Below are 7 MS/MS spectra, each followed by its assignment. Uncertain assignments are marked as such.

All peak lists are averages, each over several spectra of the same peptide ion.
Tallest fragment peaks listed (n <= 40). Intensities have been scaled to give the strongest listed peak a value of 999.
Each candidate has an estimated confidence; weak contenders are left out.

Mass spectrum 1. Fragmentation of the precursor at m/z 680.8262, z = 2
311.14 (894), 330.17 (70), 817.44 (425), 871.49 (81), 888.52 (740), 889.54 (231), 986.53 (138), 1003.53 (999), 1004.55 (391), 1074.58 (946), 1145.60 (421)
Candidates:
* AGSAADAEQEQKR	90%
Interpreted peaks:
- 330.17: a5
- 817.44: y6
- 871.49: y7-NH3
- 888.52: y7
- 889.54: y7 M+1
- 986.53: y8-NH3
- 1003.53: y8
- 1004.55: y8 M+1
- 1074.58: y9
- 1145.60: y10

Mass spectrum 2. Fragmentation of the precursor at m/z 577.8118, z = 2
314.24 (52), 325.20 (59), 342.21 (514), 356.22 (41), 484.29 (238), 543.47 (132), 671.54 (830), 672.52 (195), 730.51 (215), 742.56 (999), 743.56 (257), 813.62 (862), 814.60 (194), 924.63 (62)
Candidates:
* DPEAAAGGVVLR	90%
Interpreted peaks:
- 314.24: a3
- 325.20: b3-NH3
- 342.21: b3
- 484.29: b5
- 543.47: y5
- 671.54: y7
- 672.52: y7 M+1
- 742.56: y8
- 743.56: y8 M+1
- 813.62: y9
- 814.60: y9 M+1
- 924.63: y10-H2O

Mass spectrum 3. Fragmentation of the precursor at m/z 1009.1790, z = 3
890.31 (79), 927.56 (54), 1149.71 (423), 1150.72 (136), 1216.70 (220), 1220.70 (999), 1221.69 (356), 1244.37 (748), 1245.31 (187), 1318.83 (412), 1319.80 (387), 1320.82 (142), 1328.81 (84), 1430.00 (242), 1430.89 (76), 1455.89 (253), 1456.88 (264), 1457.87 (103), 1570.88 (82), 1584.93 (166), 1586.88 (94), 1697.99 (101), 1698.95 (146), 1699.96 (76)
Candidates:
* APGDAQGSFIAEAIIEHVASALSADTNTIR	60%
Interpreted peaks:
- 927.56: b10-NH3
- 1318.83: y13
- 1319.80: y13 M+1
- 1328.81: b14
- 1455.89: y14
- 1456.88: y14 M+1
- 1570.88: b16
- 1584.93: y15
- 1697.99: y16

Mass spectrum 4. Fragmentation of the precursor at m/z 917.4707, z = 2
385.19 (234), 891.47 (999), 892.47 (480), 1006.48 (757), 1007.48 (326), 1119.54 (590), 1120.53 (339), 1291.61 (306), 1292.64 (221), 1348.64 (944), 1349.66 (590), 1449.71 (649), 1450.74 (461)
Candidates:
* ALAETGGDIDKAQEFLR	90%
Interpreted peaks:
- 385.19: b4
- 891.47: y7
- 892.47: y7 M+1
- 1006.48: y8
- 1007.48: y8 M+1
- 1119.54: y9
- 1120.53: y9 M+1
- 1291.61: y11
- 1292.64: y11 M+1
- 1348.64: y12
- 1349.66: y12 M+1
- 1449.71: y13
- 1450.74: y13 M+1

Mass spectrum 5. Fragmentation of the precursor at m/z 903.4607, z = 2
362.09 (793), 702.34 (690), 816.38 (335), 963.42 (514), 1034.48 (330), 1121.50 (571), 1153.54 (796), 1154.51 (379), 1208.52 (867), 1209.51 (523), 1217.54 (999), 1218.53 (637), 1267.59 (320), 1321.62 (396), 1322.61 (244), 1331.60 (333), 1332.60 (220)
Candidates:
* ASALAALSSAFNPSSQQR	90%
Interpreted peaks:
- 702.34: y6
- 816.38: y7
- 963.42: y8
- 1034.48: y9
- 1121.50: y10
- 1208.52: y11
- 1209.51: y11 M+1
- 1321.62: y12
- 1322.61: y12 M+1

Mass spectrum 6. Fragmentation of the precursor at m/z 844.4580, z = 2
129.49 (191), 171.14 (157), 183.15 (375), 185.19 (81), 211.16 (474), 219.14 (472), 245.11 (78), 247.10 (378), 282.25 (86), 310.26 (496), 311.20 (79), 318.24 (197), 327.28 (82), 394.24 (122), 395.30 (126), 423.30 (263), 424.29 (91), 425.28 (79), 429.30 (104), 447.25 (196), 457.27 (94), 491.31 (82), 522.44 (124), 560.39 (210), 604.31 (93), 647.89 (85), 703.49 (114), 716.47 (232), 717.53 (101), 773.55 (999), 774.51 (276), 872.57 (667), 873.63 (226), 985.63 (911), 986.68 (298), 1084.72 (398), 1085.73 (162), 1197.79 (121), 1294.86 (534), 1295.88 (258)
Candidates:
* DMFPLVLVGGVLEGNK	99%
Interpreted peaks:
- 219.14: a2
- 247.10: b2
- 318.24: y3
- 394.24: b3
- 429.30: y4-H2O
- 447.25: y4
- 491.31: b4
- 560.39: y5
- 604.31: b5
- 647.89: y13²⁺
- 703.49: b6
- 716.47: y7
- 717.53: y7 M+1
- 773.55: y8
- 774.51: y8 M+1
- 872.57: y9
- 873.63: y9 M+1
- 985.63: y10
- 986.68: y10 M+1
- 1084.72: y11
- 1085.73: y11 M+1
- 1197.79: y12
- 1294.86: y13
- 1295.88: y13 M+1

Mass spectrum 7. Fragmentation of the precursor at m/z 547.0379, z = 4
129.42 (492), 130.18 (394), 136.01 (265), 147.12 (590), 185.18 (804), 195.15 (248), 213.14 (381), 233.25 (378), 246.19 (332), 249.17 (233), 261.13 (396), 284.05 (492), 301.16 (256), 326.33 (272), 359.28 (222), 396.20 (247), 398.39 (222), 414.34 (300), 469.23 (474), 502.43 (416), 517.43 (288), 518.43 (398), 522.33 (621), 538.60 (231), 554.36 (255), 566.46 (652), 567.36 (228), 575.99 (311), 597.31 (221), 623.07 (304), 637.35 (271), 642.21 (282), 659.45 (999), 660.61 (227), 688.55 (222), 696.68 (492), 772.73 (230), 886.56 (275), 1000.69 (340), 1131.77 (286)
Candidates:
* DPALM[Oxidation]HIFLMNNIHYIVK	98%
Interpreted peaks:
- 136.01: Imm-Y
- 147.12: y1
- 185.18: a2
- 195.15: b2-H2O
- 213.14: b2
- 246.19: y2
- 284.05: b3
- 359.28: y3
- 502.43: y12³⁺
- 522.33: y4
- 566.46: y9²⁺
- 597.31: y14³⁺
- 623.07: y10²⁺
- 659.45: y5
- 660.61: y5 M+1
- 696.68: y11²⁺
- 886.56: y7
- 1000.69: y8
- 1131.77: y9

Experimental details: Sample species: Zea mays. Fragmentation | HCD. MS2 resolution: low (0.5 m/z tolerance).